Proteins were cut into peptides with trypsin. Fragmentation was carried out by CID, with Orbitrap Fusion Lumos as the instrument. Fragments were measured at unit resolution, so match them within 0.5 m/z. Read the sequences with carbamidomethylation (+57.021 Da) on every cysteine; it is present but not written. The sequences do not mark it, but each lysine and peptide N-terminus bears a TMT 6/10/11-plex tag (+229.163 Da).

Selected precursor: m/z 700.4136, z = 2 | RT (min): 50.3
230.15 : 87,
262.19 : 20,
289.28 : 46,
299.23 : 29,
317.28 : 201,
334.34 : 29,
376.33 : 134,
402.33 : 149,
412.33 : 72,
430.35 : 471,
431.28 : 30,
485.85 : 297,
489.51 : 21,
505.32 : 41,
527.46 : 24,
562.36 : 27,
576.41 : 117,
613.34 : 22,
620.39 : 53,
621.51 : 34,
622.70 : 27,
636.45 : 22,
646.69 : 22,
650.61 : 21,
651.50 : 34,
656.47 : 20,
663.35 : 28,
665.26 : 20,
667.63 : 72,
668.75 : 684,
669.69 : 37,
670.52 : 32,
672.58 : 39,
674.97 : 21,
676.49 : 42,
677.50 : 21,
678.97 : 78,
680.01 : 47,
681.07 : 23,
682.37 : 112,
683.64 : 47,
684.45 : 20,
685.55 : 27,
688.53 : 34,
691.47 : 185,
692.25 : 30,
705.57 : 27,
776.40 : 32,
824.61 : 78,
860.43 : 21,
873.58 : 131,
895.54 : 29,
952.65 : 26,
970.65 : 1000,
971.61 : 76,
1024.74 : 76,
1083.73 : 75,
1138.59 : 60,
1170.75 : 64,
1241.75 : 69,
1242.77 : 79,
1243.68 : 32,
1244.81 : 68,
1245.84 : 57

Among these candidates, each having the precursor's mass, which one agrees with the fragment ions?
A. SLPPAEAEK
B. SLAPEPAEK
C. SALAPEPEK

Best fit: A
Matched ions (b and y): 15 for A, 11 for B and 7 for C.

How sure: 99%
Ions assigned:
  376.33 y1
  505.32 y2
  576.41 y3
  705.57 y4
  873.58 y6
  970.65 y7
  485.85 y7++
  1083.73 y8
  317.28 b1
  430.35 b2
  527.46 b3
  824.61 b6
  895.54 b7
  1024.74 b8
  688.53 y4-NH3
  952.65 y7-H2O
  412.33 b2-H2O
  289.28 a1
  402.33 a2
  691.47 p-H2O++
  431.28 b2 M+1
  971.61 y7 M+1